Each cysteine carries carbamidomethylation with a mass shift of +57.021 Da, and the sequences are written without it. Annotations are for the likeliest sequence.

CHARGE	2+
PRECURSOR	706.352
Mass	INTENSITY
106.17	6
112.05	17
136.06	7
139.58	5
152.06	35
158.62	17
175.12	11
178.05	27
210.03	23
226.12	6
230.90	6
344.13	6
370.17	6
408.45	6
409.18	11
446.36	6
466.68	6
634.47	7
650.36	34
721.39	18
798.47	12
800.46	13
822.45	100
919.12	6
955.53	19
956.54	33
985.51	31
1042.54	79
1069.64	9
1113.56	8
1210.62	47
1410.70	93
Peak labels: 175.12 = y1, 650.36 = y6, 721.39 = y7, 822.45 = y8, 985.51 = y9, 1042.54 = y10, 1113.56 = y11, 1210.62 = y12, 370.17 = b5, 409.18 = b6-H2O, 226.12 = internal GPA
Suggested sequence: GSGPAGYTAAVYAAR (99%)
Chemical formula: C62H94N18O20 | Intensity explained: 49% | Bond coverage: 8 of 14 | Source protein: Thioredoxin reductase (trxB, P0A9P5) | Neutral mass: 1410.689 Da | Cleavage: one end was not made by the enzyme | Order taken from the database: G1-G3, A10-A14

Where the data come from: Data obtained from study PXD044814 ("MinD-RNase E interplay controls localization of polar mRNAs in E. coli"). Species: Escherichia coli. Conditions of this sample: strain: chi1488 (minicell-producing); material: minicells (cell poles); extract: anti-GFP pull-down of MS2-GFP-bound RNA, on-bead tryptic digest. Peptides were produced with trypsin as the protease. Data acquired on Q Exactive Plus. Processing: isotope clusters collapsed and converted to charge 1; other peaks left as measured.